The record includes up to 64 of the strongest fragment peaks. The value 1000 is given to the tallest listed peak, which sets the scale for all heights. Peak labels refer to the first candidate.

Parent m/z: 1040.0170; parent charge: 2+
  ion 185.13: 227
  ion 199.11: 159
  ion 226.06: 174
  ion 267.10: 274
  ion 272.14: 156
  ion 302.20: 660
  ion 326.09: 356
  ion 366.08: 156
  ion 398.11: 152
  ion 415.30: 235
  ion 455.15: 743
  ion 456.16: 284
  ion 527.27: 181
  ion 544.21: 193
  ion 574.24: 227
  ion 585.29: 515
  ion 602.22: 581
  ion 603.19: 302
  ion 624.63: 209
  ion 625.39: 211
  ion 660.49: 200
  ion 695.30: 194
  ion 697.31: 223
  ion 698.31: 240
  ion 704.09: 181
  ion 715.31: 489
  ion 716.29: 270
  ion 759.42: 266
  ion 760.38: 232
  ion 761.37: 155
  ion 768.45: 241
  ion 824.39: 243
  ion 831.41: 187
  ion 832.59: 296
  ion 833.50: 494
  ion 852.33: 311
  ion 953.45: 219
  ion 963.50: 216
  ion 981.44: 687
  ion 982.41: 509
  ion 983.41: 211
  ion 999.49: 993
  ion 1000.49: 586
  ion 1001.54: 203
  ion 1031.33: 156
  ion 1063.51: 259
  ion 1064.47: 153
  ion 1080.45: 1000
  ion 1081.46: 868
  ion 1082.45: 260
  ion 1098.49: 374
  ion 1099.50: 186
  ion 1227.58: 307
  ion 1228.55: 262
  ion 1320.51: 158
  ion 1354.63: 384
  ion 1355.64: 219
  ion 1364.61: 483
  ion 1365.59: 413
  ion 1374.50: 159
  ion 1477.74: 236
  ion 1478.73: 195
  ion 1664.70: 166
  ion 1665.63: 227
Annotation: 302.20 y2 | 326.09 b3 | 415.30 y3 | 455.15 b4 | 456.16 b4 isotope | 527.27 y4-NH3 | 544.21 y4 | 574.24 a5 | 602.22 b5 | 603.19 b5 isotope | 660.49 b12^2+ | 697.31 b6-H2O | 698.31 b6-NH3 | 715.31 b6 | 716.29 b6 isotope | 760.38 y6 | 768.45 b14^2+ | 824.39 a7 | 831.41 y7 | 852.33 b7 | 953.45 a8 | 981.44 b8 | 982.41 b8 isotope | 999.49 y9 | 1000.49 y9 isotope | 1080.45 b9 | 1081.46 b9 isotope | 1098.49 y10 | 1099.50 y10 isotope | 1227.58 y11 | 1228.55 y11 isotope | 1364.61 y12 | 1365.59 y12 isotope | 1477.74 y13 | 1478.73 y13 isotope | 1664.70 b15
Hits:
1) STHEFLHEVPAASEEIFK[+8.0142] (near certain, 99%)
PTMs: a heavy SILAC label on K18; Elemental formula: C88[13C]6H139N21[15N]2O30; Calculated monoisotopic mass: 2078.0200 Da; Protein: Vacuolar protein sorting-associated protein 16 homolog (VPS16, Q9H269); Taxon: Homo sapiens

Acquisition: Source organism: Homo sapiens. The mass spectrometer was Orbitrap Fusion. Fragment masses are of low resolution, good to about 0.5 m/z.